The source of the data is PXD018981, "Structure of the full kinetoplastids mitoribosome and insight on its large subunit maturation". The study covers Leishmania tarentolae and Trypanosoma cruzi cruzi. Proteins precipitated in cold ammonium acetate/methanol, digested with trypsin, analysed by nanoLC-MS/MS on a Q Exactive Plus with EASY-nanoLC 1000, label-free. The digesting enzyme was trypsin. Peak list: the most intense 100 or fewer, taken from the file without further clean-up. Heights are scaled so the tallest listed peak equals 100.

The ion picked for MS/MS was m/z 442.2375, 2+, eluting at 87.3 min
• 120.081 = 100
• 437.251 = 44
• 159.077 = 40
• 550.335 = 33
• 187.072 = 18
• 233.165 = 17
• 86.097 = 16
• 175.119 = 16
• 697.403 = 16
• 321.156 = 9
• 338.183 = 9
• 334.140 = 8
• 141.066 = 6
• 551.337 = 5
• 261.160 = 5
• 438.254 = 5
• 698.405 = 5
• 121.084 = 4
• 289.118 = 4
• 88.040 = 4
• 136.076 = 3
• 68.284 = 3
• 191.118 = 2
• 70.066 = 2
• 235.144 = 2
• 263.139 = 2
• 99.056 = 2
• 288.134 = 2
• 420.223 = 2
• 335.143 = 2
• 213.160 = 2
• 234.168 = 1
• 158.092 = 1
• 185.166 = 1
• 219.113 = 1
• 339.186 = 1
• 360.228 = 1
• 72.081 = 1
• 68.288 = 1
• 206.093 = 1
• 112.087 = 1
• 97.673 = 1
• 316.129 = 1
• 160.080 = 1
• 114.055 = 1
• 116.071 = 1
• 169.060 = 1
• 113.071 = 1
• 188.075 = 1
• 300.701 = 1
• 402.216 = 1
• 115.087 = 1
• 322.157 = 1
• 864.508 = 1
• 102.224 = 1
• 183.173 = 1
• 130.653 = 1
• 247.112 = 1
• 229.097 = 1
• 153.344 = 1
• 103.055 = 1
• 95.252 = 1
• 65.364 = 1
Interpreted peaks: imm V at 72.081, imm L/I at 86.097, a_1 at 88.040, imm R-NH3 at 112.087, imm F at 120.081, imm F M+1 at 121.084, imm Y at 136.076, y_1-NH3 at 158.092, a_2 at 159.077, a_2 M+1 at 160.080, b_2-H2O at 169.060, y_1 at 175.119, internal IV-CO at 185.166, b_2 at 187.072, b_2 M+1 at 188.075, internal AF-CO at 191.118, internal IV at 213.160, internal AF at 219.113, internal FI-CO at 233.165, internal FI-CO M+1 at 234.168, internal VY-CO at 235.144, internal FI at 261.160, internal VY at 263.139, b_3-H2O at 316.129, y_2-NH3 at 321.156, y_2-NH3 M+1 at 322.157, b_3 at 334.140, b_3 M+1 at 335.143, y_2 at 338.183, y_2 M+1 at 339.186, internal FIV at 360.228, y_3-NH3 at 420.223, y_3 at 437.251, y_3 M+1 at 438.254, y_4 at 550.335, y_4 M+1 at 551.337, y_5 at 697.403, y_5 M+1 at 698.405
Assignment: DAFIVYR
ID confidence: near certain, 99%
Mods: none
Formula: C42H62N10O11
Theoretical neutral mass: 882.4600 Da
Precursor mass error: +0.6 ppm
Cleavages seen: 5 of 6
Protein match: Uncharacterized protein (LtaPh_2117000, A0A640KFB9)
Location: 428-434
Species: Leishmania tarentolae
Observed mass: 882.460 Da